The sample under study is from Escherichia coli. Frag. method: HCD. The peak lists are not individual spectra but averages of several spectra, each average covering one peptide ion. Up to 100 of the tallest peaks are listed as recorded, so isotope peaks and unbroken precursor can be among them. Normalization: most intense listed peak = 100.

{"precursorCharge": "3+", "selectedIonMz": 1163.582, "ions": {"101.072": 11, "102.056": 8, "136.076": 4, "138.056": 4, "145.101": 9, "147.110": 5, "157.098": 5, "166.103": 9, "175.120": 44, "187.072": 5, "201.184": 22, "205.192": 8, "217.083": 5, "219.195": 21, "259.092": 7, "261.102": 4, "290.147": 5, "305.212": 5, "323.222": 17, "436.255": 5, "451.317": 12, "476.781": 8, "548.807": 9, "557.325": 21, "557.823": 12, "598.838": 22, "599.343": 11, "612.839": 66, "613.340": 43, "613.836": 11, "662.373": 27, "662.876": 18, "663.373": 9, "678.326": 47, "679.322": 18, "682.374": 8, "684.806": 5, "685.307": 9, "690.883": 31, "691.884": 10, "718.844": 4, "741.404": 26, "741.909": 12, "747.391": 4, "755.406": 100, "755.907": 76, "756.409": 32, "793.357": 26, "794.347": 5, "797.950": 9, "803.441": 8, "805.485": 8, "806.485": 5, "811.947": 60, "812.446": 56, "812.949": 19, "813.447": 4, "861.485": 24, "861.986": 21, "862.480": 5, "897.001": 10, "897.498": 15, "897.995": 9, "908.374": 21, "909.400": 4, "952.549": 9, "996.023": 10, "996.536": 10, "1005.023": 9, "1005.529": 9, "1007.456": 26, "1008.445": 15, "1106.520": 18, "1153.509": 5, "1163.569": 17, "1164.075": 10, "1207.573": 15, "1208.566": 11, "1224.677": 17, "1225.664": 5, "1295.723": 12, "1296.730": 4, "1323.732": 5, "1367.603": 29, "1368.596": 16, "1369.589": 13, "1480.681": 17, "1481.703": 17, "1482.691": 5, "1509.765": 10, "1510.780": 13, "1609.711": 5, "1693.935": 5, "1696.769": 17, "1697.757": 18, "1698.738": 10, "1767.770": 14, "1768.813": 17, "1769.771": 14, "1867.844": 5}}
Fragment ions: immonium Q (101.072); immonium E (102.056); int. VG (157.098); y1 (175.120); int. GE (187.072); int. SE (217.083); y2 (290.147); tag ion (305.212); b6^2+ (476.781); b8^2+ (548.807); b9^2+ (612.839); b9^2+ isotope (613.340); b9^2+ 2nd isotope (613.836); b10^2+ (662.373); b10^2+ isotope (662.876); b10^2+ 2nd isotope (663.373); y6 (678.326); y6 isotope (679.322); b11-NH3^2+ (682.374); b11^2+ (690.883); b12^2+ (755.406); b12^2+ isotope (755.907); b12^2+ 2nd isotope (756.409); y7 (793.357); y7 isotope (794.347); b13-NH3^2+ (803.441); b5 (805.485); b5 isotope (806.485); b13^2+ (811.947); b13^2+ isotope (812.446); b13^2+ 2nd isotope (812.949); b13^2+ 3rd isotope (813.447); b14^2+ (861.485); b14^2+ isotope (861.986); b14^2+ 2nd isotope (862.480); b15^2+ (897.001); b15^2+ isotope (897.498); b15^2+ 2nd isotope (897.995); y8 (908.374); b6 (952.549); b17-H2O^2+ (996.023); b17-H2O^2+ isotope (996.536); b17^2+ (1005.023); b17^2+ isotope (1005.529); y9 (1007.456); y9 isotope (1008.445); y10 (1106.520); y11 (1207.573); y11 isotope (1208.566); b9 (1224.677); b9 isotope (1225.664); b10 (1323.732); y12 (1367.603); y12 isotope (1368.596); y12 2nd isotope (1369.589); y13 (1480.681); y13 isotope (1481.703); y13 2nd isotope (1482.691); y14 (1609.711); y15 (1696.769); y15 isotope (1697.757); y15 2nd isotope (1698.738); y16 (1767.770)
Assignment: (itraq8)-RGTSVFSGQVGELVASELC(cam)TVVDDGTMVDR, 0.99
Mods: an iTRAQ 8-plex tag on the N-terminus and carbamidomethylation on C19
Elemental formula: C139[13C]7H242N41[15N]O52S2
Backbone bonds with an ion: 21 of 29
From protein: Metalloprotease TldD (tldD, P0AGG8)
Protein's organism: Escherichia coli